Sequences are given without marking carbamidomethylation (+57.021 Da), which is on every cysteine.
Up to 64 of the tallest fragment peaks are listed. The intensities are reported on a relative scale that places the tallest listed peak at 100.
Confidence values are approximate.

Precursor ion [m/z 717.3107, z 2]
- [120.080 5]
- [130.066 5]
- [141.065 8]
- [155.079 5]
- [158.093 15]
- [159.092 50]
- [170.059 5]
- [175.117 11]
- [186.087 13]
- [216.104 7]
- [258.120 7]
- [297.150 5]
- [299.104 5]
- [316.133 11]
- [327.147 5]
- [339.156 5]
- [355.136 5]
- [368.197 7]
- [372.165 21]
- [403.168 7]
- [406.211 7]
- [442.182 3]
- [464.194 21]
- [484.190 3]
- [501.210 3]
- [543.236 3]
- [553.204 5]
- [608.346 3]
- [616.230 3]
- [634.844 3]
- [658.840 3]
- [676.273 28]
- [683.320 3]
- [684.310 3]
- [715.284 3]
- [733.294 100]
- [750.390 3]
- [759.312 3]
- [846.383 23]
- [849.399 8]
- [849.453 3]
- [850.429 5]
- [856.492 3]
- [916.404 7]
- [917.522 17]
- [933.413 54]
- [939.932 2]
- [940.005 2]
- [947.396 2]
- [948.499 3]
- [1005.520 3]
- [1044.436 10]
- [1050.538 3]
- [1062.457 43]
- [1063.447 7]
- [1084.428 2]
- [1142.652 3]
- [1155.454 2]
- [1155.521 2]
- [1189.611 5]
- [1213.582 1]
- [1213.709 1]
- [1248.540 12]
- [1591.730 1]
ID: NAWESLGPDCER - very strong
Molecular formula: C59H88N18O22S | Theoretical neutral mass: 1432.6041 Da | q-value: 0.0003 | Observed mass: 1432.607 Da | Stretches of unproven order: N1-A2, P8-D9, C10-E11
Peak annotations: a2 = 158.093 | immonium W = 159.092 | y1 = 175.117 | b2 = 186.087 | WE internal = 316.133 | b3-NH3 = 355.136 | b3 = 372.165 | y3 = 464.194 | b4-NH3 = 484.190 | b4 = 501.210 | y5 = 676.273 | b6-H2O = 683.320 | b6-NH3 = 684.310 | y6-H2O = 715.284 | y6 = 733.294 | y7 = 846.383 | y8 = 933.413 | y9-H2O = 1044.436 | y9 = 1062.457 | y10 = 1248.540

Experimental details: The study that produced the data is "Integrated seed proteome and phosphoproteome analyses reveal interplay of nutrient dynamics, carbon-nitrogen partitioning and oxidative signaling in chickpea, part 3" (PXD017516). The sample under study is from Cicer arietinum. Recorded for this sample: material: seed; extract: TiO2 phosphopeptide enrichment. The digest was prepared with trypsin. Instrument of acquisition: TripleTOF 6600.